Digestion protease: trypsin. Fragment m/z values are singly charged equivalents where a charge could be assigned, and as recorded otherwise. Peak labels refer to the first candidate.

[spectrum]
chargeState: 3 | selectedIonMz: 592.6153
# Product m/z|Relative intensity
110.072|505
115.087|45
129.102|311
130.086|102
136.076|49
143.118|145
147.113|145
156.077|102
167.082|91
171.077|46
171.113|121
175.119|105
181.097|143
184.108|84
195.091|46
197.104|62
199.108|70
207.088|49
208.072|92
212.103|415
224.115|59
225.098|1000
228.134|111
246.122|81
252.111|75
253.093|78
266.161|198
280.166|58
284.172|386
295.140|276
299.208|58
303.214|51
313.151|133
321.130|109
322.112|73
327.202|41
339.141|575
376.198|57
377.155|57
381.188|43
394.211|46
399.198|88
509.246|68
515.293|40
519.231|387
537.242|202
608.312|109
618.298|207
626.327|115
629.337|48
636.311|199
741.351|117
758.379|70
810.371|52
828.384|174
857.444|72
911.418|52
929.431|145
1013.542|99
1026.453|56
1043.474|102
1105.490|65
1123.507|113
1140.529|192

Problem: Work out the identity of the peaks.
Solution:
b2+: 225.10
b3+: 339.14
H immonium: 110.07
int(NP): 212.10
b5-H2O+: 519.23
y2+: 284.17
y1-H2O+: 129.10
int(NPT-H2O): 295.14
b6-H2O+: 618.30
b5+: 537.24
b6+: 636.31
y2-H2O+: 266.16
y10+: 1140.53
y7+: 828.38
y1+: 147.11
y8+: 929.43
int(PT-H2O): 181.10
int(NPT): 313.15
int(PT-CO): 171.11
y6+: 741.35
y5+: 626.33
y10-NH3+: 1123.51
int(NL): 228.13
y5-H2O+: 608.31
b3-H2O+: 321.13
y1-NH3+: 130.09
y9+: 1043.47
y3+: 399.20
int(NP-CO): 184.11
int(DH): 253.09
int(HN): 252.11
b3-NH3+: 322.11
int(PT): 199.11
b10-H2O++: 509.25
a2+: 197.10
int(HN-CO): 224.12
y9-NH3+: 1026.45
y7-H2O+: 810.37
y8-H2O+: 911.42
b2-H2O+: 207.09
y3-H2O+: 381.19

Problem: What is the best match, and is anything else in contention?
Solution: SHNPTVPNTSDNLDHK
Confidence: almost certain

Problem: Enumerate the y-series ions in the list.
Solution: y1, y2, y3, y5, y6, y7, y8, y9 and y10.

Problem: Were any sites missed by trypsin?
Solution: None.

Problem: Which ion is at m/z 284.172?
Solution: The ion at m/z 284.172 is y2+, corresponding to the last 2 residues (HK), charge 1+.

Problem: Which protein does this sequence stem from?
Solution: SFRICE_006145 (LOC118269269, A0A2H1W674, Spodoptera frugiperda), residues 291 to 306; the same sequence is also encoded elsewhere (other genes: 1).